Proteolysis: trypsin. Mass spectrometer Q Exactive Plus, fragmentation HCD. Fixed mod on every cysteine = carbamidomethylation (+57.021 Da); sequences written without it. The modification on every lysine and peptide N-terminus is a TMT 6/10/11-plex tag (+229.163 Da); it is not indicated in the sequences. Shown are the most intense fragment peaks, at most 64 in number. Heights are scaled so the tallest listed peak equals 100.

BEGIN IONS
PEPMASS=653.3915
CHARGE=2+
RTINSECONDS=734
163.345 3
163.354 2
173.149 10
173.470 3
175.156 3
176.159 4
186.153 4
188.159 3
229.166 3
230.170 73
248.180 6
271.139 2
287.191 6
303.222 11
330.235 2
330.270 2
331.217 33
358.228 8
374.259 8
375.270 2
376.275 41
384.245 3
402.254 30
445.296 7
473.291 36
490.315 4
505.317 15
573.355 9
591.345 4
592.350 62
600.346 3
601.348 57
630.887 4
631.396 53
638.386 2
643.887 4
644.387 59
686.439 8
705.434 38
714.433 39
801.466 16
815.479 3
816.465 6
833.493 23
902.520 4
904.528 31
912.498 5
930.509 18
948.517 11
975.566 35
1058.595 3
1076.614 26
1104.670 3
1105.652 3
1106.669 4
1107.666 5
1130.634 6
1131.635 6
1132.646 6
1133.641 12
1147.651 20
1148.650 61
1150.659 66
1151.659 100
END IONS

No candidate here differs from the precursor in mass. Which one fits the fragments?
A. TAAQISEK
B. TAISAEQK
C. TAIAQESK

A
How many b and y ions match? 14 for A, 6 for B and 8 for C.

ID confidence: 99%
Peak labels: 230.170 tag ion | 271.139 internal-AAQ | 303.222 a1 | 331.217 b1 | 374.259 a2 | 376.275 y1 | 384.245 b2-H2O | 402.254 b2 | 445.296 a3 | 473.291 b3 | 505.317 y2 | 573.355 a4 | 592.350 y3 | 601.348 b4 | 644.387 prec-H2O++ | 686.439 a5 | 705.434 y4 | 714.433 b5 | 801.466 b6 | 815.479 y5-H2O | 816.465 y5-NH3 | 833.493 y5 | 904.528 y6 | 912.498 b7-H2O | 930.509 b7 | 975.566 y7